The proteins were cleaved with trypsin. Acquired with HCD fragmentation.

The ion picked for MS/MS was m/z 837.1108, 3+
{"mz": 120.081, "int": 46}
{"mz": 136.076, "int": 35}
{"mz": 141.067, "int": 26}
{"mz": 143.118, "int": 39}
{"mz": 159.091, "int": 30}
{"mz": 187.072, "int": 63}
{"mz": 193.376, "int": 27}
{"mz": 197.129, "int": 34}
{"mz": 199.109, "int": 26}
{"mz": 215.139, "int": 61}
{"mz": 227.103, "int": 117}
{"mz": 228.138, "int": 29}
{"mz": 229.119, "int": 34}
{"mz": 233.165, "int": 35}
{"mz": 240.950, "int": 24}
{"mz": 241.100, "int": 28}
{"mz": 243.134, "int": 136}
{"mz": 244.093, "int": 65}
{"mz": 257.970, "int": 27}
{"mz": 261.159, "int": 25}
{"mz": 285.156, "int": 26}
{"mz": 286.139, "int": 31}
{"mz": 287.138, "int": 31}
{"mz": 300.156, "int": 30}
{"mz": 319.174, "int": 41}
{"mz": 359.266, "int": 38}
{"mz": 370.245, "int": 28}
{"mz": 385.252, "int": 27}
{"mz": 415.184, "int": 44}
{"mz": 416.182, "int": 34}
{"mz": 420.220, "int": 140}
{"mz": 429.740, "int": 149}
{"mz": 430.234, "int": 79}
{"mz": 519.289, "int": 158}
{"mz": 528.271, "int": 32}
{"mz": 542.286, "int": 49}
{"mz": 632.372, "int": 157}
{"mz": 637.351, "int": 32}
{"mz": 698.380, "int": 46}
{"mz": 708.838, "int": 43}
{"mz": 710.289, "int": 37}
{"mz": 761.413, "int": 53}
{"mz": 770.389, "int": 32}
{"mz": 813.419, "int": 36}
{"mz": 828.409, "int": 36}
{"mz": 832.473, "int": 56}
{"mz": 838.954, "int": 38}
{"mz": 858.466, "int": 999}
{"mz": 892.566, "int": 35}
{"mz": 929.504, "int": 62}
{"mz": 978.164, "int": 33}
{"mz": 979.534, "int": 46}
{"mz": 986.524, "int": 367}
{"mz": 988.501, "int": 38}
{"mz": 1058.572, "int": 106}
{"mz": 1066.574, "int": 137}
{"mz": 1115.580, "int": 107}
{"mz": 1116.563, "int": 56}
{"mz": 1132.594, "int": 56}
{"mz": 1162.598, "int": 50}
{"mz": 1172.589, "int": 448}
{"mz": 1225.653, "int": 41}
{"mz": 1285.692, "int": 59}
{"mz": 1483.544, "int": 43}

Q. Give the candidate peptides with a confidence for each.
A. {"EIIN[+0.9840]AIDGIGGLGIGEGAPEIVTGSR": "firm, 99%"}

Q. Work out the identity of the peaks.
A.
319.174: y3 +GSR
420.220: y4 +T
519.289: y5 +V
632.372: y6 +I
761.413: y7 +E
858.466: y8 +P
429.740: y8^2+
929.504: y9 +A
986.524: y10 +G
1115.580: y11 +E
1172.589: y12 +G
1285.692: y13 +I
243.134: b2 +EI
542.286: b5 +IN[+0.9840]A
770.389: b7 +ID
637.351: b6-H2O
215.139: a2
187.072: int(N[+0.9840]A)
199.109: int(PE-CO)
227.103: int(PE)
229.119: int(IN[+0.9840])
244.093: int(GEG)
285.156: int(GIGG)
286.139: int(IDG)
300.156: int(IN[+0.9840]A)
415.184: int(N[+0.9840]AID)

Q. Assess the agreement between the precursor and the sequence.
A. Calculated m/z 837.1097 implies an error of +1.4 ppm.

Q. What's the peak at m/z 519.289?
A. Peak m/z 519.289 -> y5: the last 5 residues (VTGSR), charge 1+.